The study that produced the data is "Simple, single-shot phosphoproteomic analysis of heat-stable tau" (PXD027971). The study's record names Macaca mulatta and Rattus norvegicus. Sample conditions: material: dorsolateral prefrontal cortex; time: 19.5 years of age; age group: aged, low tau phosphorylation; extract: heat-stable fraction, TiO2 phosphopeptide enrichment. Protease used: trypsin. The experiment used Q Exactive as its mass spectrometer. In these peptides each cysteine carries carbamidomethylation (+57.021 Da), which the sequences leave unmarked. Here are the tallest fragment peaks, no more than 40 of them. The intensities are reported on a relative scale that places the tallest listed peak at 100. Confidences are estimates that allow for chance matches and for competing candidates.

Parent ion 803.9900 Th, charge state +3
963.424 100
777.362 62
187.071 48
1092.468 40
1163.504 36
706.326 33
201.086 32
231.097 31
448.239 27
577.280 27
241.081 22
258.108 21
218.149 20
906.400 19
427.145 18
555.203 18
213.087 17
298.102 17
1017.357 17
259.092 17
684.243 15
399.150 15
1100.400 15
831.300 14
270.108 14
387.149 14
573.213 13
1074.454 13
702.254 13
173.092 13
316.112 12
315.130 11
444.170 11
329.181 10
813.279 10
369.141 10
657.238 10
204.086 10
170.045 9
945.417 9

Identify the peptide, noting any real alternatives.
EEGEQEEGETEAEGEAEETEAK
Reliability: very strong

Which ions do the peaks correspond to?
963.42  y9
777.36  y7
187.07  internal EG
1092.47  y10
1163.50  y11
706.33  y6
201.09  internal EA
231.10  a2
448.24  y4
577.28  y5
241.08  b2-H2O
258.11  internal EQ
218.15  y2
906.40  y8
427.15  b4-H2O
555.20  b5-H2O
298.10  b3-H2O
1017.36  b9
259.09  b2
684.24  b6-H2O
1100.40  b10-H2O
831.30  b7
387.15  internal EQE
573.21  b5
1074.45  y10-H2O
702.25  b6
173.09  internal EA-CO
316.11  b3
315.13  internal GEQ
444.17  internal EGEQ
329.18  y3-H2O
813.28  b7-H2O
369.14  internal EQE-H2O
945.42  y9-H2O

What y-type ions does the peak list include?
y2, y4, y5, y6, y7, y8, y9, y10 and y11.

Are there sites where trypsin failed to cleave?
Zero.